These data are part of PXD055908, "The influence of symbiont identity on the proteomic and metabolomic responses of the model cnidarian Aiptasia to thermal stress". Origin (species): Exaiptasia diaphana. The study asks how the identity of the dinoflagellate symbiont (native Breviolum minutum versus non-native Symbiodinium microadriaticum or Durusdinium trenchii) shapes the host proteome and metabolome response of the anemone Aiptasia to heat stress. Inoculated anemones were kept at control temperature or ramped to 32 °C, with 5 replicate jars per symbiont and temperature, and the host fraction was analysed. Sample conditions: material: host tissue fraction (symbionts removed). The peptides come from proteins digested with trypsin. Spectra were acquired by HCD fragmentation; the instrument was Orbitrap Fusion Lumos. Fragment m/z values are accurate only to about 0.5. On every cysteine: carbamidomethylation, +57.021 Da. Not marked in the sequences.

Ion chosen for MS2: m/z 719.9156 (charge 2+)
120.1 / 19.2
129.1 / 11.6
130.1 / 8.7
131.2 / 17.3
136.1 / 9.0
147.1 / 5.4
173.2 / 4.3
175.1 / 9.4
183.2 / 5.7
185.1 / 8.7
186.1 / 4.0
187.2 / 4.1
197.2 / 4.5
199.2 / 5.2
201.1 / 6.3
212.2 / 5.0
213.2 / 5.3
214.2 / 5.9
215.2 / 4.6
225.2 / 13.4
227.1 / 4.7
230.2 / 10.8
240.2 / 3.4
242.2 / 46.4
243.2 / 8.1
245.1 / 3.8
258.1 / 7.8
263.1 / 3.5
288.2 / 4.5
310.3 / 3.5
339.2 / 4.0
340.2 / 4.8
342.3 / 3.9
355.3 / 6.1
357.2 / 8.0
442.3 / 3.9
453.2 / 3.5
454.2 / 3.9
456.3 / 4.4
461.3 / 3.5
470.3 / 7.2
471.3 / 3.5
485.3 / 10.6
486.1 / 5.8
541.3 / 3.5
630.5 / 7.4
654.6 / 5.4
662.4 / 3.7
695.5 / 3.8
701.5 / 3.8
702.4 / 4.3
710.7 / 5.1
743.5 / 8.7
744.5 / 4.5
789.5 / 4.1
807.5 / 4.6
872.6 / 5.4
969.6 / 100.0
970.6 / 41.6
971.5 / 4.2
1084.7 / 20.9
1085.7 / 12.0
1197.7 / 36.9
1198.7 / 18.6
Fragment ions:
175.1	y1
214.2	a2
225.2	b2-NH3
242.2	b2
288.2	y2
355.3	b3
442.3	a4
453.2	b4-NH3
470.3	b4
485.3	y8++
630.5	y5
743.5	y6
744.5	y6 isotope
872.6	y7
969.6	y8
970.6	y8 isotope
1084.7	y9
1085.7	y9 isotope
1197.7	y10
1198.7	y10 isotope
Peptide call: LQLDPELTQILR
Conf.: 0.99
Chemical formula: C64H111N17O20 | Theoretical neutral mass: 1437.8191 Da | Error: -1.7 ppm | Intensity explained: 59% | Bond coverage: 8 of 11 | Protein: Angiotensin-converting enzyme (A0A913XTC7) | Organism: Exaiptasia diaphana | Order not fixed by the main ion series: L1-Q2, T8-I10